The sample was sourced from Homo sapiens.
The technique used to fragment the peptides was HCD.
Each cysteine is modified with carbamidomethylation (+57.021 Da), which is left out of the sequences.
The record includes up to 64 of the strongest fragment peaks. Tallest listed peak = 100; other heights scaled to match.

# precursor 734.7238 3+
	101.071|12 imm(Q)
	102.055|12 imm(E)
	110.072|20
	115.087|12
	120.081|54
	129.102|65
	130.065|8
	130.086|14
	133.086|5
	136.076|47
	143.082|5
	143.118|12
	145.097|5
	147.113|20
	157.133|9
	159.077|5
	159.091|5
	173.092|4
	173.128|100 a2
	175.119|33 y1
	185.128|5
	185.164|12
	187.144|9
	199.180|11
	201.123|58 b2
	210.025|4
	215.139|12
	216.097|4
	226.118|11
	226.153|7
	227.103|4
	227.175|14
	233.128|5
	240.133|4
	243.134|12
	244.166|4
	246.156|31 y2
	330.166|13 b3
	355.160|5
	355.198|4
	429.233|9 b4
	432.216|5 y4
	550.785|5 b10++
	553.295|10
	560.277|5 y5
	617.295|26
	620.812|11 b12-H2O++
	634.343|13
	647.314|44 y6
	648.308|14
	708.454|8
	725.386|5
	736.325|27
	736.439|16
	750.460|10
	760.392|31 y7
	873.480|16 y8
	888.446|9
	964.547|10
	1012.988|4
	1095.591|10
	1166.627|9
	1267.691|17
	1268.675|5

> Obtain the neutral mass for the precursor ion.
Using (m/z − 1.00728) × 3, the mass is 2201.150 Da.

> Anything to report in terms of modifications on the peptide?
Yes. To be listed: oxidation on M8.

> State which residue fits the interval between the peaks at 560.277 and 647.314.
The gap amounts to 87.037; the matching residue is serine (S) at residue mass 87.032.

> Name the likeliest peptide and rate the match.
SIEVVKPM(+15.99)EAASAILSQADAR - almost certain, 99%

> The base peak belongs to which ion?
The annotation at m/z 173.128 is a2, which stands for the first 2 residues (SI), charge 1+, minus CO.

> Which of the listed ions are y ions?
y1, y2, y4, y5, y6, y7 and y8.

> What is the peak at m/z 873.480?
At m/z 873.480 the ion is y8, which denotes the last 8 residues (ILSQADAR), charge 1+.